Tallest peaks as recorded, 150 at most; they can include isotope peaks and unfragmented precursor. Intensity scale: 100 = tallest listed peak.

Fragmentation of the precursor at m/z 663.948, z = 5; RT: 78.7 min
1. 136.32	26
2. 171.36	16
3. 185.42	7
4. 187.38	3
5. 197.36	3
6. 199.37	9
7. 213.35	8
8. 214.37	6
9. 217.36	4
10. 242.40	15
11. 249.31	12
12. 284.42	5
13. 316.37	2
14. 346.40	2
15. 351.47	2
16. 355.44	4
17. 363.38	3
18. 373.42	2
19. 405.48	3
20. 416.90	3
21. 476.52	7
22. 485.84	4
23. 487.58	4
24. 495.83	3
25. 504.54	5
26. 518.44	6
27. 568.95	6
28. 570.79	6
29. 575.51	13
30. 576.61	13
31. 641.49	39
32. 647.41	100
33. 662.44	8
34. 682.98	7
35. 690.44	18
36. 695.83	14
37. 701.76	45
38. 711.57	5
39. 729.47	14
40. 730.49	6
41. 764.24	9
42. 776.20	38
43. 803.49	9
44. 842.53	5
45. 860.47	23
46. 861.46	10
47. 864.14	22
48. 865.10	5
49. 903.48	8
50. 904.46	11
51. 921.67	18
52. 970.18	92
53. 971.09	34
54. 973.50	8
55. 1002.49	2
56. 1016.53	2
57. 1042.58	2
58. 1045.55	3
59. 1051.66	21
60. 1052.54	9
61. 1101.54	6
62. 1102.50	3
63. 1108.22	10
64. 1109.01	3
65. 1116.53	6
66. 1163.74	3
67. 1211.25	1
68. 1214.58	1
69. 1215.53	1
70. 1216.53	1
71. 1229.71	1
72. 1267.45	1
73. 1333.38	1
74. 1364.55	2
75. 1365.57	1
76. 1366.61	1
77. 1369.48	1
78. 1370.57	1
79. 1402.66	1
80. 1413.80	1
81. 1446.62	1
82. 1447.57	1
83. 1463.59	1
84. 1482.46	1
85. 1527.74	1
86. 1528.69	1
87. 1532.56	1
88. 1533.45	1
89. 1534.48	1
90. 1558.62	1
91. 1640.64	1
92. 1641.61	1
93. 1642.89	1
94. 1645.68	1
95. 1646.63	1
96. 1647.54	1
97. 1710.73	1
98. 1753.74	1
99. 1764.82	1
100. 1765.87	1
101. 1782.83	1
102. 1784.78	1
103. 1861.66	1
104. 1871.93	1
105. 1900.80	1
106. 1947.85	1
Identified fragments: [(363.38, "y3+ +MGR"), (575.51, "y5+ +VL"), (690.44, "y6+ +D"), (803.49, "y7+ +I"), (904.46, "y8+ +T"), (764.24, "y13++"), (864.14, "y15++ +AE"), (921.67, "y16++ +D"), (970.18, "y17++ +P"), (647.41, "y17+++"), (1051.66, "y18++ +Y"), (701.76, "y18+++"), (1108.22, "y19++ +L"), (729.47, "b7+"), (860.47, "b8+ +M"), (973.50, "b9+ +L"), (487.58, "b9++"), (1101.54, "b10+ +Q"), (711.57, "b7-H2O+"), (842.53, "b8-H2O+"), (136.32, "Imm-Y"), (730.49, "b7+ iso1"), (861.46, "b8+ iso1"), (1102.50, "b10+ iso1")]
Rank 1: VVSKDSLMLQLYPDAELRESHTIDVLMGR (prob. 99%)
PTMs: none | Calculated mass: 3314.7003 Da | Backbone bonds with an ion: 14 of 28 | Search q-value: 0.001 | Measured neutral mass: 3314.704 Da

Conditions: The proteins had been digested by trypsin. Spectra were acquired by HCD fragmentation; the instrument was Orbitrap Fusion. Expect fragment mass errors of up to 0.5 m/z.